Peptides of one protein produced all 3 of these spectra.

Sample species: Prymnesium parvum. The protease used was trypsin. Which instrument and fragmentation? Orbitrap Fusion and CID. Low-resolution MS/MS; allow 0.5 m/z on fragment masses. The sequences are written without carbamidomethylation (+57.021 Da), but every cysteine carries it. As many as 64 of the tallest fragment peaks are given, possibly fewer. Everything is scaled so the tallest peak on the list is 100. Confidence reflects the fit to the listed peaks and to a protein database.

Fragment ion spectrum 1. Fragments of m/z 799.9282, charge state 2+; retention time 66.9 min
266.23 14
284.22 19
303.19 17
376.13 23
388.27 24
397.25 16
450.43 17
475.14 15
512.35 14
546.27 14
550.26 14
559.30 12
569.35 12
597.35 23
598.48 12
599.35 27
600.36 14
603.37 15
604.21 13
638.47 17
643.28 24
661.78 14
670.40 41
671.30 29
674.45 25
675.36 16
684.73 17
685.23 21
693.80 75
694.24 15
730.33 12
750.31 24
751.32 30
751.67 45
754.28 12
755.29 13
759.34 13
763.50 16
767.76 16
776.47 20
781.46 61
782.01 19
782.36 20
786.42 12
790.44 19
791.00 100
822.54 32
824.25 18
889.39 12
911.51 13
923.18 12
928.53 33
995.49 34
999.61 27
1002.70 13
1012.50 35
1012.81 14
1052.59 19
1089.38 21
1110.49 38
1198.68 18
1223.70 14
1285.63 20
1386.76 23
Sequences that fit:
1. VLTSGETCLQLIHK	confident
Annotated peaks: 284.22 -> y2; 397.25 -> y3; 559.30 -> a6; 569.35 -> b6-H2O; 638.47 -> y5; 643.28 -> y11 2+; 670.40 -> b7-H2O; 693.80 -> y12 2+; 750.31 -> y13 2+; 751.67 -> y6; 791.00 -> precursor-H2O 2+; 911.51 -> y7; 995.49 -> y8-NH3; 1012.50 -> y8; 1089.38 -> b10; 1198.68 -> y10; 1285.63 -> y11; 1386.76 -> y12

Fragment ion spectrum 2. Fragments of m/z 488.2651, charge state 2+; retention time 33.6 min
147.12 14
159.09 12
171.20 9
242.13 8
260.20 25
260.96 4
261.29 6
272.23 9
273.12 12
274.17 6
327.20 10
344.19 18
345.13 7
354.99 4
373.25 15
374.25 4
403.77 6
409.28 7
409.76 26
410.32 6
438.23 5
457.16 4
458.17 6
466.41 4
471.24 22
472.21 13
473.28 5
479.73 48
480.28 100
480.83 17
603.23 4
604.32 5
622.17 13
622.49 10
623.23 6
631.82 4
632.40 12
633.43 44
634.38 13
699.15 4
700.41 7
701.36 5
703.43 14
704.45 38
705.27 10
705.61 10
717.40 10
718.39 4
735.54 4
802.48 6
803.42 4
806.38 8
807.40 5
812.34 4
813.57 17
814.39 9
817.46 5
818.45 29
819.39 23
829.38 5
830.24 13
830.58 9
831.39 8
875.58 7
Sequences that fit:
1. TGNACVIIK	confident
Annotated peaks: 147.12 -> y1; 159.09 -> b2; 242.13 -> y2-H2O; 260.20 -> y2; 273.12 -> b3; 327.20 -> b4-NH3; 344.19 -> b4; 373.25 -> y3; 374.25 -> y3 iso1; 409.28 -> y7 2+; 479.73 -> precursor-H2O 2+; 603.23 -> b6; 632.40 -> y5; 703.43 -> y6; 812.34 -> b8-NH3; 817.46 -> y7; 829.38 -> b8

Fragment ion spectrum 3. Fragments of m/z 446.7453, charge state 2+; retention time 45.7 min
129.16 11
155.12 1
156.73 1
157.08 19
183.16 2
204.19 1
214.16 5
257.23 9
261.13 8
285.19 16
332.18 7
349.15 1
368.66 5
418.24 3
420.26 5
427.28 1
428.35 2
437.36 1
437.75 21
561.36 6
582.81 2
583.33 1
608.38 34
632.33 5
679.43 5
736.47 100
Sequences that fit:
1. GVGAYLAGGK	confident
Annotated peaks: 129.16 -> a2 or y1-H2O; 157.08 -> b2; 204.19 -> y2; 214.16 -> b3; 257.23 -> a4; 261.13 -> y3; 285.19 -> b4; 332.18 -> y4; 368.66 -> y8 2+; 418.24 -> y9 2+; 420.26 -> a5; 437.75 -> precursor-H2O 2+; 561.36 -> b6; 608.38 -> y6; 632.33 -> b7; 679.43 -> y7; 736.47 -> y8

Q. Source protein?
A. DUF6815 domain-containing protein (AB1Y20_023403, A0AB34JDR4).

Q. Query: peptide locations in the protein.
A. GVGAYLAGGK (301-310), TGNACVIIK (540-548), VLTSGETCLQLIHK (756-769).

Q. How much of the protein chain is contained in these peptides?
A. 2% of the sequence (33 out of 1337 residues).